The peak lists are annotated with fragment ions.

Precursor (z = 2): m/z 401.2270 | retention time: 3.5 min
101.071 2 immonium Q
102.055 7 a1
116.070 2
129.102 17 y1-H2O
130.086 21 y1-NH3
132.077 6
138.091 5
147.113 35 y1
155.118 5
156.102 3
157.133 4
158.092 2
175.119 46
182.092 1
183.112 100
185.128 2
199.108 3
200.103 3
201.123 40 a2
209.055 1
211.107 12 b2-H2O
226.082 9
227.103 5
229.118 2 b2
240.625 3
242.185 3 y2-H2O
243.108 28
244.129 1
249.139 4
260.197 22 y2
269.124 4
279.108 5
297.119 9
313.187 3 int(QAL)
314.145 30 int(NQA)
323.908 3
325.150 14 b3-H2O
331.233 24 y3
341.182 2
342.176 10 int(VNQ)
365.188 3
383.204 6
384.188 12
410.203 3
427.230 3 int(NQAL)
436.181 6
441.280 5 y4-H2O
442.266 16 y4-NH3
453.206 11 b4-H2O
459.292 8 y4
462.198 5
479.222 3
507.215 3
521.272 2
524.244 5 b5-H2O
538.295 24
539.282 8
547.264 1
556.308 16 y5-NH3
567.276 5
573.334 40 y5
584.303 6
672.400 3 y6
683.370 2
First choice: EVNQALK (0.99)
Chemical formula: C34H60N10O12 | Calculated monoisotopic mass: 800.4392 Da | Precursor mass error: +0.3 ppm | Share of listed intensity explained: 50% | Backbone bonds with an ion: 6 of 6 | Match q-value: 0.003 | Stretches of unproven order: none

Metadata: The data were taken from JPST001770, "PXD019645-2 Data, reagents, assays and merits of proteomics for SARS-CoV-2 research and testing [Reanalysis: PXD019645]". Digested with trypsin. Acquisition instrument: Orbitrap Fusion Lumos.